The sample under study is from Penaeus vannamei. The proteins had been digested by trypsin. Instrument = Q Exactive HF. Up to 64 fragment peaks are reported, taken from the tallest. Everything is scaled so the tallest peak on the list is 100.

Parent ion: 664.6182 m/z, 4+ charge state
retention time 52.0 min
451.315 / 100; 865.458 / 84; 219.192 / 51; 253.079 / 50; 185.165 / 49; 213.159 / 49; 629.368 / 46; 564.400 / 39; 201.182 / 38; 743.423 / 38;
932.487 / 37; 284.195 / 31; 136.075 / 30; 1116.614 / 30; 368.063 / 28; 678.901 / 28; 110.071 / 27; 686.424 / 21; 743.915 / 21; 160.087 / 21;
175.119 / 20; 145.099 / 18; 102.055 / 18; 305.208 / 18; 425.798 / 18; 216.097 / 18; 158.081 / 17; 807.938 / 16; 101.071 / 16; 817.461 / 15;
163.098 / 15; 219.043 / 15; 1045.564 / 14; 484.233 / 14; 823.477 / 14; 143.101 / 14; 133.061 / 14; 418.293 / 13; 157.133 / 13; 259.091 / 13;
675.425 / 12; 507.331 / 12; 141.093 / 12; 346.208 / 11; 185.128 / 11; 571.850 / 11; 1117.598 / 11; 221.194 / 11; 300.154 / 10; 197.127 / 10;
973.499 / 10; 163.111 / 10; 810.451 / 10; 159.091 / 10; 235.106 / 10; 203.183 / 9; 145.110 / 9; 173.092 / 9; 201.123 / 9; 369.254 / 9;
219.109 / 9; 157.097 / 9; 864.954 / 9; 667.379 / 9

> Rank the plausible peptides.
- (itraq8)-K(itraq8)IYEDVEEDFSQLK(itraq8): secure

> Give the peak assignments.
451.315 → y1
564.400 → y2
369.254 → b1 2+
425.798 → b2 2+
507.331 → b3 2+
571.850 → b4 2+
629.368 → b5 2+
678.901 → b6 2+
743.423 → b7 2+
807.938 → b8 2+
865.458 → b9 2+
675.425 → y3-NH3
973.499 → b11-H2O 2+
101.071 → imm. Q
102.055 → imm. E
136.075 → imm. Y
305.208 → cleaved tag

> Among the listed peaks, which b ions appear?
b1, b2, b3, b4, b5, b6, b7, b8 and b9.

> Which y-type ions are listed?
y1 and y2.

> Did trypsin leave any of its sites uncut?
1, C-terminal to K1.

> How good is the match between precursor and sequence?
The theoretical m/z is 664.6216, which gives an error of -5.1 ppm.